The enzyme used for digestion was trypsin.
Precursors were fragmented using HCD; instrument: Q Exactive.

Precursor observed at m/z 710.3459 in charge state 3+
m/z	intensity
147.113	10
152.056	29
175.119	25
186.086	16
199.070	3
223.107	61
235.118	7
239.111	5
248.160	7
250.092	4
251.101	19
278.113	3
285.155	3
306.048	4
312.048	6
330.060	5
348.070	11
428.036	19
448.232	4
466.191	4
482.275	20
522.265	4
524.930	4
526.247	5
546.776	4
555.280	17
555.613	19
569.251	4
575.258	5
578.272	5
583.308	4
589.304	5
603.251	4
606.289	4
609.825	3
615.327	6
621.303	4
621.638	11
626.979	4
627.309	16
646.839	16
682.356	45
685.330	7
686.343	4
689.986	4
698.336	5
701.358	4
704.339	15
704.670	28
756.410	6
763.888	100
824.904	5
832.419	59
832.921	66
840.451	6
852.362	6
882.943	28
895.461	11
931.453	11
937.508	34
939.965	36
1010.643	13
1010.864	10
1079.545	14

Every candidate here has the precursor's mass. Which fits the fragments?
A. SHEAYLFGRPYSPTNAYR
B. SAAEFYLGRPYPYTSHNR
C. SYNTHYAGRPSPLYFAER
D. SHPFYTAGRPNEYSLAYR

SYNTHYAGRPSPLYFAER, listed as C.

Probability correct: 0.99
What each peak is: y1 = 175.12; a2 = 223.11; internal TH = 239.11; b2 = 251.10; internal YN = 278.11; y7 2+ = 448.23; b4 = 466.19; y4 = 522.27; a5 = 575.26; b5 = 603.25; y16 3+ = 626.98; y11 2+ = 646.84; y12 2+ = 682.36; y5 = 685.33; parent-H2O 3+ = 704.34; parent-NH3 3+ = 704.67; y13 2+ = 763.89; y14 2+ = 832.42; y14 2+ isotope = 832.92; y15 2+ = 882.94; y7 = 895.46; y16-NH3 2+ = 931.45; y16 2+ = 939.97; y9 = 1079.55